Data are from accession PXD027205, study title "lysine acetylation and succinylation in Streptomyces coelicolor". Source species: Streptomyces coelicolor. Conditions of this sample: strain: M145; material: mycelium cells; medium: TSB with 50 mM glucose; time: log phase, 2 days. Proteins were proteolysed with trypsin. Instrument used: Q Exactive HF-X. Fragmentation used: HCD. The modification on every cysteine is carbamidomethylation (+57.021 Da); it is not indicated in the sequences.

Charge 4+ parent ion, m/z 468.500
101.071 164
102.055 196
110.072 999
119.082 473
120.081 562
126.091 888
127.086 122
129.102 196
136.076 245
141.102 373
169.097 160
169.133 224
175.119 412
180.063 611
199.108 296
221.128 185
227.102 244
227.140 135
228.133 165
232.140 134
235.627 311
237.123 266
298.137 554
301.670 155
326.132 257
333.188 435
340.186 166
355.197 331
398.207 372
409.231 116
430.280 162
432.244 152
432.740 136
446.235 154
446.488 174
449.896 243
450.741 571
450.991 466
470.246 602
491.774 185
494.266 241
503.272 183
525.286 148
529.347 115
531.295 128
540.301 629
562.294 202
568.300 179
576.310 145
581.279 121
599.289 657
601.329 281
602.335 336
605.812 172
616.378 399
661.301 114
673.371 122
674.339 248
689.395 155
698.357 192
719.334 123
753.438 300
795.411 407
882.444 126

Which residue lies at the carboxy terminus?
Arginine, written R.

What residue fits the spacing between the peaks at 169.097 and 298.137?
Gap: 129.040 | Match: glutamate (E) | Residue mass: 129.043

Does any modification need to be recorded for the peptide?
Yes. Modification list: acetylation on K8.

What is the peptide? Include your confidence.
APELLHGK[Acetyl]TSPVEHTGR, confident, 99%

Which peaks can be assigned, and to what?
immonium E (102.055), immonium H (110.072), immonium K(ac)-17 (126.091), a2 (141.102), b2 (169.097), y1 (175.119), y2 (232.140), y4^2+ (235.627), b3 (298.137), y3 (333.188), internal-PEL (340.186), y7^2+ (398.207), y12^3+ (449.896), y16^4+ (450.741), y16^4+ M+1 (450.991), y4 (470.246), y14^3+ (525.286), y15^3+ (568.300), y5-18 (581.279), y5 (599.289), y11^2+ (605.812), y12^2+ (674.339), y6 (698.357), y7 (795.411), y8 (882.444)